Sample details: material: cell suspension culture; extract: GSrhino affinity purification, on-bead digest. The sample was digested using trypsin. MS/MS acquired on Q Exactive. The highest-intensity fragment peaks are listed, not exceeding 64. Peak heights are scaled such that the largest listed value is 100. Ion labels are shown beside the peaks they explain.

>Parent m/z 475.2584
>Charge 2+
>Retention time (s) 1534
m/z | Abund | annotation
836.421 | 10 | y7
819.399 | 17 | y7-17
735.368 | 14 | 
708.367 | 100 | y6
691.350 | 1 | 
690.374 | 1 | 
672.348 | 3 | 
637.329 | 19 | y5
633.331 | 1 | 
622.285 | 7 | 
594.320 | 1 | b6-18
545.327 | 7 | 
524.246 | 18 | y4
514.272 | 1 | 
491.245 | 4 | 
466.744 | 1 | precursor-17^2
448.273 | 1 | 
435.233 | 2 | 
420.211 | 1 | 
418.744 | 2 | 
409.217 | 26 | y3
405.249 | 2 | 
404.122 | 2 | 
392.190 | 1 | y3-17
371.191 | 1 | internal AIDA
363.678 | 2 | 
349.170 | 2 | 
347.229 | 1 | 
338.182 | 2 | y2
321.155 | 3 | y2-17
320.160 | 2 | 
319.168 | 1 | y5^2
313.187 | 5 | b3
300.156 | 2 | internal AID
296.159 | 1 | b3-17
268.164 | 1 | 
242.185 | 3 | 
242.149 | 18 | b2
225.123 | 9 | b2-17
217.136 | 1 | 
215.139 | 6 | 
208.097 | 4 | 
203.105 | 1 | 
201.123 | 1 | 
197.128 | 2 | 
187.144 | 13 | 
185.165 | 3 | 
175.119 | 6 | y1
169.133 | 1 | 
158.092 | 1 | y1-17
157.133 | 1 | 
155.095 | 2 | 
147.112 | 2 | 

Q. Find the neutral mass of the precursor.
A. The neutral mass is 948.502 Da, from (m/z − 1.00728) × 2.

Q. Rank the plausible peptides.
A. LQAIDAYR - 99%

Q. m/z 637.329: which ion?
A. mz=637.329; ion=y5; description=the last 5 residues (IDAYR), charge 1+

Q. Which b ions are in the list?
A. b2 and b3.

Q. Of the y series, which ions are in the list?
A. y1, y2, y3, y4, y5, y6 and y7.